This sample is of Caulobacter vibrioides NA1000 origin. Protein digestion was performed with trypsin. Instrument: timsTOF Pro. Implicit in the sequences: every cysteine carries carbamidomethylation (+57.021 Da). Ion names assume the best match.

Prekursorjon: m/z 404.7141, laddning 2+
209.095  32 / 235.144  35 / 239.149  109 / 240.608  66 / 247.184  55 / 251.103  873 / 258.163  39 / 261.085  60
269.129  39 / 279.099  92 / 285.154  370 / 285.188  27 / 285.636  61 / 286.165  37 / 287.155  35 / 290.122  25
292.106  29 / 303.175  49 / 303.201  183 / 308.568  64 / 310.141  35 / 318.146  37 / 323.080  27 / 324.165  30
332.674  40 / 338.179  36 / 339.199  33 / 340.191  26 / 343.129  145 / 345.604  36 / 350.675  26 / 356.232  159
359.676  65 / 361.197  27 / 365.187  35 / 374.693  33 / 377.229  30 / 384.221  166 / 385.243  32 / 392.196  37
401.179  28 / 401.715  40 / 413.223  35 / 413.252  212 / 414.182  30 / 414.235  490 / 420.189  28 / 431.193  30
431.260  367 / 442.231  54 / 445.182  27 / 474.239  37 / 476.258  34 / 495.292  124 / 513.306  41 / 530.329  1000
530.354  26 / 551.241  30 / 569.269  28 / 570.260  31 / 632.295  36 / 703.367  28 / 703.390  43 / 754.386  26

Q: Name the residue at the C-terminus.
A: Lysine, symbol K.

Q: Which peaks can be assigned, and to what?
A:
ion	m/z
y3 +GVK	303.201
y4 +Q	431.260
y5 +V	530.329
b2 +DY	279.099
y4-H2O	413.252
y4-NH3	414.235
y5-NH3	513.306
b2-H2O	261.085
a2	251.103
internal VQG	285.154
internal VQGV	384.221

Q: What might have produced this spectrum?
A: DYVQGVK
Posterior probability: 0.90

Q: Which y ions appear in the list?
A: y3, y4 and y5.